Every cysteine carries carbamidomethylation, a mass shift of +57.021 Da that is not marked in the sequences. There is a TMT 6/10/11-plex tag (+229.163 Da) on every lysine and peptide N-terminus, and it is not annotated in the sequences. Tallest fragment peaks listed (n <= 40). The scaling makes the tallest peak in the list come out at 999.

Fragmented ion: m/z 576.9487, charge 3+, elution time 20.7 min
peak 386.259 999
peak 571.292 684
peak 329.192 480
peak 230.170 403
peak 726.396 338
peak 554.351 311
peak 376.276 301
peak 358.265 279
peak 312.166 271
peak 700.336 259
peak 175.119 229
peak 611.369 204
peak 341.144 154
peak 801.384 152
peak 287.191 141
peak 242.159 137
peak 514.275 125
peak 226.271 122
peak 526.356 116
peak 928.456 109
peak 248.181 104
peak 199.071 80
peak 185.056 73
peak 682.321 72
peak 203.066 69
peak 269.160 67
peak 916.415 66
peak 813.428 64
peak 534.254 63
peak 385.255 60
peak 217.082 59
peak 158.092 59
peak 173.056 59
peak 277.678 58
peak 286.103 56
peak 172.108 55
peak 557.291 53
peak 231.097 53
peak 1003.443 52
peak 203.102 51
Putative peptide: GVPAGN[+0.9840]SDTEGGQPGR
Confidence: 99%
Could also be: nothing close
Mass error: -2.0 ppm
Bonds covered: 12 of 15
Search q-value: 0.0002
Protein: Apoptotic chromatin condensation inducer in the nucleus (ACIN1, Q9UKV3)
Protein positions: 832-847
Protein's organism: Homo sapiens
Explained peaks: y1-17 = 158.09, internal GN[+0.9840] = 173.06, y1 = 175.12, internal N[+0.9840]S-18 = 185.06, internal DT-18 = 199.07, internal N[+0.9840]S = 203.07, internal TE-28 = 203.10, internal DT = 217.08, whole tag = 230.17, internal TE = 231.10, b1 = 287.19, y3-17 = 312.17, y3 = 329.19, internal PAGN[+0.9840] = 341.14, a2 = 358.27, b2 = 386.26, y5 = 514.28, a4 = 526.36, b4 = 554.35, y6 = 571.29, b5 = 611.37, y7-18 = 682.32, y7 = 700.34, b6 = 726.40, y8 = 801.38, b7 = 813.43, y9 = 916.42, b8 = 928.46, y10 = 1003.44

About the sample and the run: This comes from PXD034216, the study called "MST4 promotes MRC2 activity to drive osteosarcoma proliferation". The sample comes from Homo sapiens. Experimental condition: strain: SaOS-2; material: osteosarcoma cells; tmt mix: MST4 overexpression and empty vector control, three replicates each. The sample was digested using trypsin. Acquired on Orbitrap Fusion with HCD.